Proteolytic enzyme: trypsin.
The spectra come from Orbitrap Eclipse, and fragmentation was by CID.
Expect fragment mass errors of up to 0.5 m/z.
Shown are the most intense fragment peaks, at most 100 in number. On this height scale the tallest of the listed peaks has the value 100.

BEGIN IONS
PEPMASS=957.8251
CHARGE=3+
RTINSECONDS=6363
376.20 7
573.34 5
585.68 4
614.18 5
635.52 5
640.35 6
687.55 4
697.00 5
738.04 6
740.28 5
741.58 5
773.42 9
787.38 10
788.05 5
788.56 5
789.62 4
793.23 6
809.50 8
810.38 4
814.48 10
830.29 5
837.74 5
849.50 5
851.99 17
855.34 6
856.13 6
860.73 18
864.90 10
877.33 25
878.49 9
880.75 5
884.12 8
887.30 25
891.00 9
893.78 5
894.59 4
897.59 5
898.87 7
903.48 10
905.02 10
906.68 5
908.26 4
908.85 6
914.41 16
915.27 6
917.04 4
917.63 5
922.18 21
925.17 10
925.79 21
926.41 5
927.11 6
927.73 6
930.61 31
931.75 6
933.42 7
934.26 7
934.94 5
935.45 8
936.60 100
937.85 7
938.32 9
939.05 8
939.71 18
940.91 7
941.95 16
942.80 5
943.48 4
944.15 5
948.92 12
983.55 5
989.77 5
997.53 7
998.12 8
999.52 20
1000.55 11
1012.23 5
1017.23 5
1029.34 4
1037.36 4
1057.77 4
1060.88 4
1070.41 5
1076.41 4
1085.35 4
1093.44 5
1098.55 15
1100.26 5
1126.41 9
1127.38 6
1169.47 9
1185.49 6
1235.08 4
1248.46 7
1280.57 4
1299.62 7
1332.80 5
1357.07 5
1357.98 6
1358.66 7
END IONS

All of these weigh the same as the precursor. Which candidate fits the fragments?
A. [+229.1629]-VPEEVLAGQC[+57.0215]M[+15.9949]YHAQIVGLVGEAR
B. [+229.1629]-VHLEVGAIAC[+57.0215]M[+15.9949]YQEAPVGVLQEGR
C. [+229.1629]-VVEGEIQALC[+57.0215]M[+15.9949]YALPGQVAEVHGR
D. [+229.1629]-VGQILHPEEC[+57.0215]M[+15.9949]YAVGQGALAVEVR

D

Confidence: 99%
Peaks accounted for: {"y5": 573.34, "y8": 814.48, "y10": 999.52, "y11": 1098.55, "y12": 1169.47, "y13": 1332.80, "y18^2+": 998.12, "b6": 877.33, "b12^2+": 851.99, "b13^2+": 887.30, "b14^2+": 936.60, "b6 M+1": 878.49, "y10 M+1": 1000.55}